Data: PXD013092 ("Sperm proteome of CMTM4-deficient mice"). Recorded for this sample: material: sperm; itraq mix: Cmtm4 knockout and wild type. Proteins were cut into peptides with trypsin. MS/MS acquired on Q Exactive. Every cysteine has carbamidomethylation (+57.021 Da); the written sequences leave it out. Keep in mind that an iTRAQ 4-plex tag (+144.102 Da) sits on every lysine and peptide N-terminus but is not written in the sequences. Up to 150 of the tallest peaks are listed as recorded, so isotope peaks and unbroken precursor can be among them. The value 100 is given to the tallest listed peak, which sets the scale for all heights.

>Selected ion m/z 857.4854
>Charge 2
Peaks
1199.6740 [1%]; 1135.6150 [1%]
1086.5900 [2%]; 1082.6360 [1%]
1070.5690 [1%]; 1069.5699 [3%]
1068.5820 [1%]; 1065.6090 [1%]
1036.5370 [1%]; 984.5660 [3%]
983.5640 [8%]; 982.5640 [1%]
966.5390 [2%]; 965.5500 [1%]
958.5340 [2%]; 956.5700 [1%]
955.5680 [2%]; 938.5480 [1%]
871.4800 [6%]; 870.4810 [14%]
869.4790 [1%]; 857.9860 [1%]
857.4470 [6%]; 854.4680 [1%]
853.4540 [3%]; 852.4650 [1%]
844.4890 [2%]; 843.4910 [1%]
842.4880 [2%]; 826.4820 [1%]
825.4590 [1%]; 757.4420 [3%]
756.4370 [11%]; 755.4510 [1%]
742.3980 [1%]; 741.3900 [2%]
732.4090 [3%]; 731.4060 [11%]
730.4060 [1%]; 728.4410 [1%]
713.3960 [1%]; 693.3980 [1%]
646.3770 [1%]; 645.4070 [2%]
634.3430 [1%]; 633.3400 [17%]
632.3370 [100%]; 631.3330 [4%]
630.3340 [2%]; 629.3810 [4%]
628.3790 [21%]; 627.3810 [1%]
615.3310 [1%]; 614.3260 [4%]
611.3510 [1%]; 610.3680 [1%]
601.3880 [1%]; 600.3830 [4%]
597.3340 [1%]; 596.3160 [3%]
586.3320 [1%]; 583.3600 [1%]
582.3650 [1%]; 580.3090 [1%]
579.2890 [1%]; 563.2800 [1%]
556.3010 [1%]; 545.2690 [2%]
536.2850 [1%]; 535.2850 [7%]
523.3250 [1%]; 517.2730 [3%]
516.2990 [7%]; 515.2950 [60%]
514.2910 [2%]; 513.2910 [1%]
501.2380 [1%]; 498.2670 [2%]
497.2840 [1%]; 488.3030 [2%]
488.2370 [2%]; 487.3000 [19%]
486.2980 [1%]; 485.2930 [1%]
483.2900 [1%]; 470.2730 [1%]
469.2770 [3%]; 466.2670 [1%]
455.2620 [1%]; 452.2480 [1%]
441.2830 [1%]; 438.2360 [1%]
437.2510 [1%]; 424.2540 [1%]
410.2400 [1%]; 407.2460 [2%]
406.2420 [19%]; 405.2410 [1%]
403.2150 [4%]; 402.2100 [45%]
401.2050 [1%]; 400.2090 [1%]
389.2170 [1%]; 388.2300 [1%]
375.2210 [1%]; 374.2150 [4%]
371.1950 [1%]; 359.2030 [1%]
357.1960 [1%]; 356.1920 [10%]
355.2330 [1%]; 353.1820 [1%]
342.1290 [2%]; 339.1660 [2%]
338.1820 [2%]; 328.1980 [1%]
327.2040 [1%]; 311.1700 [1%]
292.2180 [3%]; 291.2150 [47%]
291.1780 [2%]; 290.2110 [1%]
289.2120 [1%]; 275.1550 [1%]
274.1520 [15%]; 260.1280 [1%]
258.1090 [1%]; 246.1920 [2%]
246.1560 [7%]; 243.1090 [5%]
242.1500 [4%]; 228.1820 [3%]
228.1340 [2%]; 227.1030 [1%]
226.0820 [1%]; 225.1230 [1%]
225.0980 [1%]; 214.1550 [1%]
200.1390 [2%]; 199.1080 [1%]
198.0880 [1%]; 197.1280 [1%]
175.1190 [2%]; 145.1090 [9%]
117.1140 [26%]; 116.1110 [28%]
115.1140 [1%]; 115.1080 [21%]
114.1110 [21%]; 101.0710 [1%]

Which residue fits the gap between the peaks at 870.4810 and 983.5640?
Delta = 113.0830; match: leucine or isoleucine (L/I) (residue mass 113.0841).

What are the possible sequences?
1. EQLIQNLVPEDK (confidence 0.99)

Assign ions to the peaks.
ion	m/z
y1	291.2150
y2	406.2420
y3	535.2850
y4	632.3370
y5	731.4060
y6	844.4890
y7	958.5340
y8	1086.5900
y9	1199.6740
b1	274.1520
b2	402.2100
b3	515.2950
b4	628.3790
b5	756.4370
b6	870.4810
b7	983.5640
b8	1082.6360
y2-H2O	388.2300
y2-NH3	389.2170
y3-H2O	517.2730
y4-H2O	614.3260
y5-H2O	713.3960
y6-H2O	826.4820
y8-H2O	1068.5820
y8-NH3	1069.5699
b3-H2O	497.2840
b3-NH3	498.2670
b4-H2O	610.3680
b4-NH3	611.3510
b6-H2O	852.4650
b6-NH3	853.4540
b7-H2O	965.5500
b7-NH3	966.5390
b8-NH3	1065.6090
a1	246.1560
a2	374.2150
a3	487.3000
a4	600.3830
a5	728.4410
a6	842.4880
a7	955.5680
int(VP)	197.1280
int(PE-CO)	199.1080
int(NL-CO)	200.1390
int(QL-CO)	214.1550
int(PE)	227.1030
int(NL)	228.1340
int(QL)	242.1500
int(QN)	243.1090
int(NLV)	327.2040
int(PED)	342.1290
int(QLI)	355.2330
int(IQN)	356.1920
int(NLVP)	424.2540
int(QNLV)	455.2620
int(LIQN)	469.2770
int(QLIQ)	483.2900
immonium Q	101.0710
whole tag	145.1090
tag reporter	114.1110
tag reporter	115.1080
tag reporter	115.1140
tag reporter	116.1110
tag reporter	117.1140
b1 isotope	275.1550
y1 isotope	292.2180
int(IQN) isotope	357.1960
a2 isotope	375.2210
b2 isotope	403.2150
y2 isotope	407.2460
a3 isotope	488.3030
b3 isotope	516.2990
y3 isotope	536.2850
a4 isotope	601.3880
y4-H2O isotope	615.3310
b4 isotope	629.3810
y4 isotope	633.3400
y4 2nd isotope	634.3430
y5 isotope	732.4090
b5 isotope	757.4420
a6 isotope	843.4910
b6 isotope	871.4800
a7 isotope	956.5700
b7 isotope	984.5660
y8-NH3 isotope	1070.5690